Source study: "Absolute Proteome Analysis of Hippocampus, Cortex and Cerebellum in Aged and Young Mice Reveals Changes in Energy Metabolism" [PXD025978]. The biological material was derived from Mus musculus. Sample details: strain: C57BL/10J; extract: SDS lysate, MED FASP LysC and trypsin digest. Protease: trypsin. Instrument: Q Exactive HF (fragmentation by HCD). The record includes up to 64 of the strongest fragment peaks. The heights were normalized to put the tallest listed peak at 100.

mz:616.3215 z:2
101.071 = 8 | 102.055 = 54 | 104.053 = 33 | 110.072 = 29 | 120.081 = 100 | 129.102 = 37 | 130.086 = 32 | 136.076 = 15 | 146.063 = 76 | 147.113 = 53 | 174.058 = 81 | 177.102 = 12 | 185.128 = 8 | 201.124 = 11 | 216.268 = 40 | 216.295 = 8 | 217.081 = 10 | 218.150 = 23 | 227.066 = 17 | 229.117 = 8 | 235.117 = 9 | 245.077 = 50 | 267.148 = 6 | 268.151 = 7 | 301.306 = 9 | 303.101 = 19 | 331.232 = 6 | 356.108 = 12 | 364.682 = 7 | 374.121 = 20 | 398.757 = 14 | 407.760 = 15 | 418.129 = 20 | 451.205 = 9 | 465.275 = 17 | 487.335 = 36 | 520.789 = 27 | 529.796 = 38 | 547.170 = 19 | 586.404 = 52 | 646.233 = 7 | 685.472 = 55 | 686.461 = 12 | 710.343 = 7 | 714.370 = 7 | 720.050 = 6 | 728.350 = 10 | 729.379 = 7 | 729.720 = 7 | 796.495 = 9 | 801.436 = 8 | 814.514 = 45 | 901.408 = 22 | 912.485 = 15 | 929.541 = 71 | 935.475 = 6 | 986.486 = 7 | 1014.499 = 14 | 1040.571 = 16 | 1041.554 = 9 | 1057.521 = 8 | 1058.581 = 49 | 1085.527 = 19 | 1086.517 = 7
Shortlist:
  (+42.01)-MEDEVVRIAK | confident, 99%
PTMs: acetylation on the N-terminus
Chemical formula: C52H90N14O18S
Matched intensity: 75%
Taxon: Mus musculus
Fragment matches: [(174.058, "b1"), (146.063, "a1"), (929.541, "y8"), (685.472, "y6"), (102.055, "immonium E"), (147.113, "y1"), (586.404, "y5"), (245.077, "internal-ED"), (1058.581, "y9"), (814.514, "y7"), (529.796, "y9(2+)"), (129.102, "y1-H2O"), (487.335, "y4"), (104.053, "immonium M"), (130.086, "y1-NH3"), (520.789, "y9-H2O(2+)"), (218.150, "y2"), (901.408, "b7"), (418.129, "b3"), (374.121, "internal-EDE"), (303.101, "b2"), (1085.527, "b9"), (547.170, "b4"), (465.275, "y8(2+)"), (227.066, "internal-ED-H2O"), (1040.571, "y9-H2O"), (407.760, "y7(2+)"), (398.757, "y7-H2O(2+)"), (1014.499, "b8"), (356.108, "internal-EDE-H2O"), (201.124, "y2-NH3"), (217.081, "internal-ED-CO"), (1041.554, "y9-NH3"), (451.205, "b7(2+)"), (229.117, "internal-EV"), (185.128, "internal-IA"), (646.233, "b5"), (331.232, "y3")]